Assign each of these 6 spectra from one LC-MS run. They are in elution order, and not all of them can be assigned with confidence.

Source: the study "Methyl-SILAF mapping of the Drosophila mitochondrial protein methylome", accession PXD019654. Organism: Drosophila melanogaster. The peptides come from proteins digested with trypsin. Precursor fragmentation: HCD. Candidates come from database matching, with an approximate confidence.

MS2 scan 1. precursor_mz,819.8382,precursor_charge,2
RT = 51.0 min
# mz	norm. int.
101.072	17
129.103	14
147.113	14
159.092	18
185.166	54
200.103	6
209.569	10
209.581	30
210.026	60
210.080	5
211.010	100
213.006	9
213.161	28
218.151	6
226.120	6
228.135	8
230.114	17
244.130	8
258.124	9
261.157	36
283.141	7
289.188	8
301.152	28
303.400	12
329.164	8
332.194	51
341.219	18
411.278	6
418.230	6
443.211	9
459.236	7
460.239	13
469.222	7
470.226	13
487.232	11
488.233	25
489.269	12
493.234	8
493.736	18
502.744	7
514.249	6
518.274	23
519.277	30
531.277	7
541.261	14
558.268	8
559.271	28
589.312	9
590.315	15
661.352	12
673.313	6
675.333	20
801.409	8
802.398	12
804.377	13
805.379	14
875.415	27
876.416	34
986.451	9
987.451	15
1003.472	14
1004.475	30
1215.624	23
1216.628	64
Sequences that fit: no reliable match
Precursor neutral mass: 1637.662 Da

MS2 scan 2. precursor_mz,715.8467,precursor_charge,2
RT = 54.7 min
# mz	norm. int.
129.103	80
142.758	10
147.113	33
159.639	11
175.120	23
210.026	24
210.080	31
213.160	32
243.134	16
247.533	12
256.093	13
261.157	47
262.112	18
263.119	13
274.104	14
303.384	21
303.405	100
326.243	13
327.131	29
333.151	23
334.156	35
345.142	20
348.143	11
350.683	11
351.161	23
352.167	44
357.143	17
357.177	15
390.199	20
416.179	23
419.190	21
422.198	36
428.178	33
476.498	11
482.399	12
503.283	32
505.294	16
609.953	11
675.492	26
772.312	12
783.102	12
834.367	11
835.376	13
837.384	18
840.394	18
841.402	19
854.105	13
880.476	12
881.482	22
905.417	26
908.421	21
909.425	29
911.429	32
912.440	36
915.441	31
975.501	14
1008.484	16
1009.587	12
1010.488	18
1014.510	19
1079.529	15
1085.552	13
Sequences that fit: not identified
Precursor neutral mass: 1429.679 Da

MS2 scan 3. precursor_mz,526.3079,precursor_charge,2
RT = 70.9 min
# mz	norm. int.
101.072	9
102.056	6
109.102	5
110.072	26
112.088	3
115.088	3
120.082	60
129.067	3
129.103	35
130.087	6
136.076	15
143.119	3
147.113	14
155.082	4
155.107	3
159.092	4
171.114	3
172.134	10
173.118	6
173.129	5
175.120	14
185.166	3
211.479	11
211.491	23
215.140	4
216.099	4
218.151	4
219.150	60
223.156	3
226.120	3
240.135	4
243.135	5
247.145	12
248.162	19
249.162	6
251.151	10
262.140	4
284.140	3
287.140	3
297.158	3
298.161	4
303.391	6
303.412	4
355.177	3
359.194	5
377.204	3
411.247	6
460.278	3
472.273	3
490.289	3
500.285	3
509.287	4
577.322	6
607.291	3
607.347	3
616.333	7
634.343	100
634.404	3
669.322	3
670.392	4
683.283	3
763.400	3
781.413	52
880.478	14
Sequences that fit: no peptide assigned
Precursor neutral mass: 1050.601 Da

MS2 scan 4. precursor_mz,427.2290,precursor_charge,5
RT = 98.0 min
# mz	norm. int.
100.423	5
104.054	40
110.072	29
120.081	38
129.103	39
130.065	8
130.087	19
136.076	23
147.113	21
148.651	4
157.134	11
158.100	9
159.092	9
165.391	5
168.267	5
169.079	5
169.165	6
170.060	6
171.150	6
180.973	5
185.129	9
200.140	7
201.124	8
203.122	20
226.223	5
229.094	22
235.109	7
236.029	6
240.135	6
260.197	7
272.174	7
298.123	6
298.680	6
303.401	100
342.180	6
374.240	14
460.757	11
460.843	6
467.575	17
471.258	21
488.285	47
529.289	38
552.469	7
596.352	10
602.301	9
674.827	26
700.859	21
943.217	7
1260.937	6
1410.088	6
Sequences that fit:
1. RRHEEIVHIDDLMNNIK [90%]
Molecular formula: C90H150N30O28S; Precursor neutral mass: 2131.109 Da
Identified fragments:
104.054,immonium M
110.072,immonium H
129.103,y1-H2O
130.087,y1-NH3
147.113,y1
260.197,y2
342.180,int NNI
374.240,y3
460.757,b7(2+)
467.575,b11(3+)
471.258,y4-NH3
488.285,y4
529.289,b8(2+)
602.301,y5-NH3
700.859,b11(2+)

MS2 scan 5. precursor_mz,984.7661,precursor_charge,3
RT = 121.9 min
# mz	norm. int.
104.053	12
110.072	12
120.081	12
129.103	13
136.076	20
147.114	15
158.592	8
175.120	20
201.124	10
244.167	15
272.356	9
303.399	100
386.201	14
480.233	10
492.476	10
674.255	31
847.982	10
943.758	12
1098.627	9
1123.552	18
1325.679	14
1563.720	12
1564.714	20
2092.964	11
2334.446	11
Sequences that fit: unidentified
Precursor neutral mass: 2951.276 Da

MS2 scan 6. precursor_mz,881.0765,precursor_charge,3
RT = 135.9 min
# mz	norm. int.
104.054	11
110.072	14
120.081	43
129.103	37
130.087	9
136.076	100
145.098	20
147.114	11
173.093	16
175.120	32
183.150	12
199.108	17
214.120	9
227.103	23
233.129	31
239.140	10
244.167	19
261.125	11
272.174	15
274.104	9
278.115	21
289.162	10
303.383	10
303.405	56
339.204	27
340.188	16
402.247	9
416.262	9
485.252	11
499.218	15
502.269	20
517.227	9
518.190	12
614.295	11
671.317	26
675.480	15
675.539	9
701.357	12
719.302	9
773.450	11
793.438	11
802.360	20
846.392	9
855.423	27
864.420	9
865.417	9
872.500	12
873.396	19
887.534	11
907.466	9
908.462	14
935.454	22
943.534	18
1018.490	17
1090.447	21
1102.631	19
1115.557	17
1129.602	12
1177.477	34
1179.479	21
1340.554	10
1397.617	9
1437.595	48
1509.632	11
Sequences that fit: unidentified
Precursor neutral mass: 2640.208 Da